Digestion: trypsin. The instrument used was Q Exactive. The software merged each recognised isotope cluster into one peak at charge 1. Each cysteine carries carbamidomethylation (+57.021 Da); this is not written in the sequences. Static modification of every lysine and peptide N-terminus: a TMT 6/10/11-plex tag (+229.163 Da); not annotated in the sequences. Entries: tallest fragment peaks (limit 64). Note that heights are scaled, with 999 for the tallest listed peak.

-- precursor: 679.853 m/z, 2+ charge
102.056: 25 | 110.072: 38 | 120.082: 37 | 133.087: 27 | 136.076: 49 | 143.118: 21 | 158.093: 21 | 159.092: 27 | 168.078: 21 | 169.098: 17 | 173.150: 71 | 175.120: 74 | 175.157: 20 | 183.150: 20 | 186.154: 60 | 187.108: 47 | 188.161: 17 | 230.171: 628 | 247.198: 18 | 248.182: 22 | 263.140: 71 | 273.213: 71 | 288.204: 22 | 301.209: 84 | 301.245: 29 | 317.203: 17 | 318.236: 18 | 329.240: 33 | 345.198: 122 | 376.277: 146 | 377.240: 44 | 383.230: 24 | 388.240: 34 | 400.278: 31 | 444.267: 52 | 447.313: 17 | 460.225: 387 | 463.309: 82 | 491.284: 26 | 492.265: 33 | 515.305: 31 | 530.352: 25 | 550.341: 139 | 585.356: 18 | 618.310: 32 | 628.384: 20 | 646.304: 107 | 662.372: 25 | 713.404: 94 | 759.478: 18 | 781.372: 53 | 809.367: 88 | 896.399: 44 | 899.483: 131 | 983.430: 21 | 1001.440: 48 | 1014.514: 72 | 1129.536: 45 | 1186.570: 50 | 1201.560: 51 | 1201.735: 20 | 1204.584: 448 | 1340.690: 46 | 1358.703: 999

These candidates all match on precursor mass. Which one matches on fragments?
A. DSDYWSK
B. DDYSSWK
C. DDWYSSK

C
Matched fragment ions of the b and y series: 6 for A, 6 for B and 12 for C.

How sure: confident, 99%
Peak labels: 376.277 [y(1)], 463.309 [y(2)], 550.341 [y(3)], 713.404 [y(4)], 899.483 [y(5)], 1014.514 [y(6)], 345.198 [b(1)], 460.225 [b(2)], 646.304 [b(3)], 809.367 [b(4)], 896.399 [b(5)], 983.430 [b(6)], 317.203 [a(1)], 618.310 [a(3)], 781.372 [a(4)], 1358.703 [prec], 136.076 [immonium Y], 159.092 [immonium W], 230.171 [intact tag]